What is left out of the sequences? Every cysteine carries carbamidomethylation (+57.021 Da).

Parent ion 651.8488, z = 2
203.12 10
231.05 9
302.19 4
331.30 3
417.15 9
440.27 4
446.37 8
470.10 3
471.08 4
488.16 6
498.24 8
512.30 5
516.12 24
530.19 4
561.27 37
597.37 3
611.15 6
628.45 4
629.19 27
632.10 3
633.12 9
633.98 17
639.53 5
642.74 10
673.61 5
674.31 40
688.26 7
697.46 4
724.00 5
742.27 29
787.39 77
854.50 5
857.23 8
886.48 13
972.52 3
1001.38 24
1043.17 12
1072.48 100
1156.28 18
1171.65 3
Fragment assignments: 1072.48 = y_10, 787.39 = y_7, 674.31 = y_6, 561.27 = y_5, 742.27 = b_7, 629.19 = b_6, 516.12 = b_5, 1001.38 = y_9, 1156.28 = b_11, 886.48 = y_8, 1043.17 = b_10, 203.12 = a_2, 642.74 = precursor-18^2, 417.15 = b_4, 231.05 = b_2, 446.37 = y_4, 857.23 = b_8, 498.24 = b_5-18, 488.16 = a_5, 611.15 = b_6-18, 302.19 = b_3, 1171.65 = y_11, 331.30 = y_3, 972.52 = b_9
Candidates, best first:
  MVADVLLDDALK - firm
Modifications: none
Theoretical neutral mass: 1301.6901 Da
Mass error: -5.4 ppm
Precursor neutral mass: 1301.683 Da

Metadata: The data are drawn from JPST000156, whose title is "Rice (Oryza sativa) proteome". The sample under study is from Oryza sativa. Experimental condition: material: undifferentiated cultured cells; extract: tryptic digest; fraction: IEF fraction 1. Enzyme: trypsin. Mass spectrometer: LTQ Orbitrap. Fragments were measured at unit resolution, so match them within 0.5 m/z.